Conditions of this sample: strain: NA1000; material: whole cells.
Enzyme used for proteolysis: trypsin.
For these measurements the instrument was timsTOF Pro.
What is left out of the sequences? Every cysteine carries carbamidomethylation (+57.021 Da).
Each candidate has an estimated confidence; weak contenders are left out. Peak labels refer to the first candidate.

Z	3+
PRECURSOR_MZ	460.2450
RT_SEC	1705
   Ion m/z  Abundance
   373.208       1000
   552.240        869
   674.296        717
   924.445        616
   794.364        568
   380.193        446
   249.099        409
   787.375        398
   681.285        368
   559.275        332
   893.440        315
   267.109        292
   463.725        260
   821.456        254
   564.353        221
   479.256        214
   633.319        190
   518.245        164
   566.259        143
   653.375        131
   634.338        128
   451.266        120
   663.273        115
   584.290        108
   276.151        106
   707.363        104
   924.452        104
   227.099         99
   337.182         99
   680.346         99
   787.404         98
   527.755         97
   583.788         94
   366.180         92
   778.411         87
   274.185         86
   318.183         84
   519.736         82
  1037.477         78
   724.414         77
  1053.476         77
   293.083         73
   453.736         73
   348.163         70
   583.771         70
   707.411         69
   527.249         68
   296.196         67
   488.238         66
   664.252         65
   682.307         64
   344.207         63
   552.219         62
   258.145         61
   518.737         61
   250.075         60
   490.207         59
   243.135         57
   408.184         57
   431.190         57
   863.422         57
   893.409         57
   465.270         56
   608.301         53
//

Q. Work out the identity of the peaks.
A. [(276.151, "y2"), (373.208, "y3"), (488.238, "y4"), (559.275, "y5"), (674.296, "y6"), (787.375, "y7"), (924.445, "y8"), (1053.476, "y9"), (527.249, "y9^2"), (583.788, "y10^2"), (633.319, "y11^2"), (258.145, "y2-H2O"), (518.245, "y9-H2O^2"), (518.737, "y9-NH3^2"), (344.207, "b6-H2O^2"), (366.180, "int. HLD"), (380.193, "int. IEH"), (584.290, "y10^2 iso1")]

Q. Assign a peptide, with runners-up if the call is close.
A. IVIEHLDADPEK
Confidence in the match: secure, 99%
Not ruled out: n/a

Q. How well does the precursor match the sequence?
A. Calculated m/z: 460.2453; error: -0.6 ppm.

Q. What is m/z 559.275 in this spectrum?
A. The signal at m/z 559.275 is annotated y5: the last 5 residues (ADPEK), charge 1+.

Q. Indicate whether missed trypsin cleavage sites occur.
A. None were missed.